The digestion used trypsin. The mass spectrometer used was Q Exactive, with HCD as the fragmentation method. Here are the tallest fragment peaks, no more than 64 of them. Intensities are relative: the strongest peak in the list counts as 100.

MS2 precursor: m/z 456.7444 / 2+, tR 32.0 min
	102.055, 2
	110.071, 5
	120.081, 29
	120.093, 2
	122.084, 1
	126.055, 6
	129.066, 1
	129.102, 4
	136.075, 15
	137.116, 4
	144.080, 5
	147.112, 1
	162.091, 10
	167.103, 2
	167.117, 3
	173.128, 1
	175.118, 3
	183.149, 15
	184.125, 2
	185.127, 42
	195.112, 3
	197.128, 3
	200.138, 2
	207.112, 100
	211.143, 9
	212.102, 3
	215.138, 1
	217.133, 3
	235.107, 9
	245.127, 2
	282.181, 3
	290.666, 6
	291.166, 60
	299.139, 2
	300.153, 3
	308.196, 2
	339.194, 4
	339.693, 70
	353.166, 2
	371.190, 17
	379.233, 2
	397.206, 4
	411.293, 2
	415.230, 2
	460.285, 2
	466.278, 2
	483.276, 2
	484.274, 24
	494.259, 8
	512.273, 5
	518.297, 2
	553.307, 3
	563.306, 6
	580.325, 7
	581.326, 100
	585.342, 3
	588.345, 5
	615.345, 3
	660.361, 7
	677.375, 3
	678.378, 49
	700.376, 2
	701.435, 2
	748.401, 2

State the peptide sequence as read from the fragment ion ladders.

At charge 2+, a precursor m/z of 456.7444 gives a neutral mass of 911.474 Da.

Reading from the C-terminal end, the y series starts at water plus a proton (19.018):
y1 185.127: +166.109 = R(+10.01)
y2 300.153: +115.026 = D
y3 371.190: +71.037 = A
y4 484.274: +113.084 = L/I
y5 581.326: +97.052 = P
y6 678.378: +97.052 = P
Between the last y ion and the whole peptide (MH+): 234.10 = possibly A + Y, or F + S, or H + P (order not shown)

These steps get as far as {234.10}PPLADR[Label:13C(6)15N(4)], leaving the gaps open. L stands for leucine or isoleucine, which have the same mass.

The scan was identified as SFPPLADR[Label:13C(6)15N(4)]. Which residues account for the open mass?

234.10: SF, 234.100 by calculation
Calculated mass 911.474 Da; observed 911.474 Da.

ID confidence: almost certain, 99%
Matched peaks:
y1 185.127
y2 300.153
y3 371.190
y4 484.274
y5 581.326
y5++ 291.166
y6 678.378
y6++ 339.693
b2 235.107
y1-H2O 167.117
y6-H2O 660.361
a2 207.112
PL-CO internal 183.149
PP internal 195.112
PL internal 211.143
FP-CO internal 217.133
FP internal 245.127
PLA internal 282.181
PPL internal 308.196
PPLA internal 379.233
PLAD internal 397.206
PPLAD internal 494.259
Imm-F 120.081